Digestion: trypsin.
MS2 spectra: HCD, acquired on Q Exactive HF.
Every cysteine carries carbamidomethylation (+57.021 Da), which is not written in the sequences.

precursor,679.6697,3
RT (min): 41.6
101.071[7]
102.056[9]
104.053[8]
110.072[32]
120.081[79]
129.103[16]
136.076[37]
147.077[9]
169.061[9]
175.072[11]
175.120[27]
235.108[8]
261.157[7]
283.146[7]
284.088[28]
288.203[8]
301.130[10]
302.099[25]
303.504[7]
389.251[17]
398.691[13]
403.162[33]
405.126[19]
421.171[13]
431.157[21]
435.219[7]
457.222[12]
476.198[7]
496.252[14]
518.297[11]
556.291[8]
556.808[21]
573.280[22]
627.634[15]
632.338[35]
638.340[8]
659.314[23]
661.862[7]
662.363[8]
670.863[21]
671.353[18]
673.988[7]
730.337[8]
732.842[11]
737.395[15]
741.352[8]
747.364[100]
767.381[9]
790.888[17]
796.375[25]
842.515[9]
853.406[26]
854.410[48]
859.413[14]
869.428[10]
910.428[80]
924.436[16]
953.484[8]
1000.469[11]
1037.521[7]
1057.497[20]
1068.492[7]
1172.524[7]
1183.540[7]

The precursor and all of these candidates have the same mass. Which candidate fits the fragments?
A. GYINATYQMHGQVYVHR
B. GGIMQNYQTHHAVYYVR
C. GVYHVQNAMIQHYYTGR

It is C, GVYHVQNAMIQHYYTGR. Number of matched b and y ions: 1 for A, 1 for B and 15 for C.

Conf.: high
Peak identities:
101.071	imm(Q)
104.053	imm(M)
110.072	imm(H)
129.103	a2
136.076	imm(Y)
175.120	y1
398.691	y6++
435.219	b8++
457.222	b4
496.252	y4
556.291	b5
573.280	y14+++
627.634	y15+++
659.314	y5
673.988	p-NH3+++
732.842	y12-NH3++
741.352	y12++
790.888	y13++
796.375	y6
859.413	y14++
869.428	b8
924.436	y7
1000.469	b9
1037.521	y8